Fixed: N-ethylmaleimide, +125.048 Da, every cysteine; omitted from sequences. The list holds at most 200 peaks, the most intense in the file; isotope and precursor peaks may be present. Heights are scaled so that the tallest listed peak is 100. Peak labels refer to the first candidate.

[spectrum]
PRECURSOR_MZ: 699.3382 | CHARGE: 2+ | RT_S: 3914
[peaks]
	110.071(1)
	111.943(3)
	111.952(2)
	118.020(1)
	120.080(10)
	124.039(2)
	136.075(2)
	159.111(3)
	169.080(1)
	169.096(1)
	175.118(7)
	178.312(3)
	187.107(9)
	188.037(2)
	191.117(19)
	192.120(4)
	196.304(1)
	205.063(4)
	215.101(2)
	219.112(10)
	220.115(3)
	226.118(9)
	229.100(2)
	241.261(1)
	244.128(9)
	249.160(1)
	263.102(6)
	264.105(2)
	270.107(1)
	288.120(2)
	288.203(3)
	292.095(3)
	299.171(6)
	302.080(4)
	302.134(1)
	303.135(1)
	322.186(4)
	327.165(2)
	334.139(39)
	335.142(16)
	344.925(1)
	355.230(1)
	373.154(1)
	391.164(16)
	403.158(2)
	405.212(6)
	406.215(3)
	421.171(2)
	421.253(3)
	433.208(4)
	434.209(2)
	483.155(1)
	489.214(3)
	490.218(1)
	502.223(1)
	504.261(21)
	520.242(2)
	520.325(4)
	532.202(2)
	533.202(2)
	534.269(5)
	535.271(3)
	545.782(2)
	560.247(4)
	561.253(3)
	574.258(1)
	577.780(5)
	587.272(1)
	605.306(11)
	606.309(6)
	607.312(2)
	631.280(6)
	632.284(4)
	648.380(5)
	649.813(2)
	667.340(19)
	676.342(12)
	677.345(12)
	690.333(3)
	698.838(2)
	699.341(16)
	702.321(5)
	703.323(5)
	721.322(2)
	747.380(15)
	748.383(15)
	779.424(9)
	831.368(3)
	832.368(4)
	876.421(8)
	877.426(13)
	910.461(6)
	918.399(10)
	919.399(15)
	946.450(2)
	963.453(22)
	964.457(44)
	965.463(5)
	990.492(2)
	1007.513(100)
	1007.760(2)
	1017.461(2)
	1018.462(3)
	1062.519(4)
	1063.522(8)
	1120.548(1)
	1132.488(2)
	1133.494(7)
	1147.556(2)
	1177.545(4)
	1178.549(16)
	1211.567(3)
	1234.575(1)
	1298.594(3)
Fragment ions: 120.080: Imm-F, 159.111: a2, 169.096: b2-18, 175.118: y1, 187.107: b2, 226.118: b3-18, 244.128: b3, 292.095: internal SGM[Oxidation], 322.186: y2, 327.165: b4-64, 373.154: b4-18, 391.164: b4, 421.253: y3, 504.261: y8^2+, 520.325: y4, 545.782: y9-64^2+, 577.780: y9^2+, 648.380: y5, 649.813: y11^2+, 667.340: precursor-64^2+, 690.333: precursor-18^2+, 699.341: precursor^2+, 779.424: y6, 910.461: y7, 990.492: y8-17, 1007.513: y8, 1211.567: y10, 1298.594: y11
Potential peptides:
* VSGM[Oxidation]PMMQVVFR | 99%
Molecular formula: C60H100N16O16S3; Mass error: -3.4 ppm; Backbone bonds with an ion: 11 of 11; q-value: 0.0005; Neutral mass: 1396.662 Da; Order not fixed by the main ion series: none

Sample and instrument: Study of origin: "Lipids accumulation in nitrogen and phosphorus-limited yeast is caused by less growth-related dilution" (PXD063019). The study's record names Yarrowia lipolytica and Rhodotorula toruloides. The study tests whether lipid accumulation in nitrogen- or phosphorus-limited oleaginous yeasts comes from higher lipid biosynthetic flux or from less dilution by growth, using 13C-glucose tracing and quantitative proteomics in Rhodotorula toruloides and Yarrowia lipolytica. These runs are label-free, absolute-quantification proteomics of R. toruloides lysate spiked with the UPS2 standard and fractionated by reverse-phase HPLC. Conditions of this sample: strain: IFO0880; material: cells; method: label-free data-dependent acquisition, Orbitrap Fusion Lumos. Proteolysis was carried out with trypsin. The fragmentation method was HCD.